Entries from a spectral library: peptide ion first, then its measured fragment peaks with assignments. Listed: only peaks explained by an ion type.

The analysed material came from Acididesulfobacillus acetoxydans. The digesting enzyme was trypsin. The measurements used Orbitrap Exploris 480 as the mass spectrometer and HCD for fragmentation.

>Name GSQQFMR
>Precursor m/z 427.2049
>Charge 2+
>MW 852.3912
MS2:
709.3453[425] <y5>
692.3210[547] <y5-NH3>
581.2886[1000] <y4>
564.2637[219] <y4-NH3>
453.2314[803] <y3>
418.1993[63] <p-H2O++>
306.1612[426] <y2>
255.1101[84] <b3-H2O>
216.0997[68] <internal-SQ>
198.0881[52] <internal-SQ-H2O>
175.1197[610] <y1>
145.0617[229] <b2>
127.0509[191] <b2-H2O>
120.0818[107] <Imm-F>
117.0667[245] <a2>
112.0868[50] <Imm-R-NH3>
104.0534[95] <Imm-M>
101.0714[527] <Imm-Q>
Match confidence: very strong

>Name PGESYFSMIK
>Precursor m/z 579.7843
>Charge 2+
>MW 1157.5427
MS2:
1061.4999[1000] <y9>
1043.5009[81] <y9-H2O>
1004.4832[286] <y8>
899.3665[86] <b8>
881.3559[66] <b8-H2O>
875.4413[407] <y7>
788.4143[147] <y6>
768.3324[141] <b7>
750.3208[96] <b7-H2O>
625.3385[169] <y5>
570.7769[100] <p-H2O++>
516.2116[66] <b5-H2O>
478.2721[222] <y4>
391.2374[91] <y3>
371.1595[137] <b4>
353.1512[66] <b4-H2O>
284.1272[291] <b3>
260.1990[190] <y2>
155.0821[523] <b2>
147.1135[446] <y1>
136.0767[316] <Imm-Y>
130.0869[265] <y1-NH3>
129.1031[547] <y1-H2O>
127.0872[176] <a2>
120.0816[151] <Imm-F>
104.0536[197] <Imm-M>
102.0557[97] <Imm-E>
Match confidence: very strong